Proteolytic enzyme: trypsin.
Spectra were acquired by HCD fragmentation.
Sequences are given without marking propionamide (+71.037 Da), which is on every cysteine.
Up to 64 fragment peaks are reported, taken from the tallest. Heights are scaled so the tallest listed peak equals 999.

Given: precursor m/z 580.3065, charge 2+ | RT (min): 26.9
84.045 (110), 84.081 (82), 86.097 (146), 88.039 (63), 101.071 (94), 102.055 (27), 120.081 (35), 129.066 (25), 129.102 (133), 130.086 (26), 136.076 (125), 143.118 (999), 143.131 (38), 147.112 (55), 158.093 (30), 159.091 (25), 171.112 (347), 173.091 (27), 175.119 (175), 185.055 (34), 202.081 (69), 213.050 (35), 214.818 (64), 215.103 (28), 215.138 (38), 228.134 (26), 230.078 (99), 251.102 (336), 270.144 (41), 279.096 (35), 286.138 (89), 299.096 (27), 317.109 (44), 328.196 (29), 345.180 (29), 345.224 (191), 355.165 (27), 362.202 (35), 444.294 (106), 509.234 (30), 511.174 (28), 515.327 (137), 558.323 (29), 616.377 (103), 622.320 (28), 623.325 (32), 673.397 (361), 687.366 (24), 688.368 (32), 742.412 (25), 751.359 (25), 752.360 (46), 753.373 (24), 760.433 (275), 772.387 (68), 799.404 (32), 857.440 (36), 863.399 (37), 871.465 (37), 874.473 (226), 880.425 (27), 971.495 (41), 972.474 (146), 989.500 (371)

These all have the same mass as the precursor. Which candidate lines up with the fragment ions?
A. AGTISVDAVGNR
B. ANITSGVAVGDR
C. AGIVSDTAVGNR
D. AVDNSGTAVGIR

Option: D; peptide: AVDNSGTAVGIR.

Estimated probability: 99%
Explained peaks: [(86.097, "immonium L/I"), (88.039, "immonium D"), (143.118, "a2"), (158.093, "y1-NH3"), (171.112, "b2"), (173.091, "TA internal"), (175.119, "y1"), (202.081, "NS internal"), (215.103, "VD internal"), (228.134, "AVG internal"), (230.078, "DN internal"), (286.138, "b3"), (299.096, "DNS-H2O internal"), (317.109, "DNS internal"), (328.196, "y3-NH3"), (345.224, "y3"), (444.294, "y4"), (515.327, "y5"), (616.377, "y6"), (673.397, "y7"), (742.412, "y8-H2O"), (760.433, "y8"), (857.440, "y9-NH3"), (874.473, "y9"), (971.495, "y10-H2O"), (972.474, "y10-NH3"), (989.500, "y10")]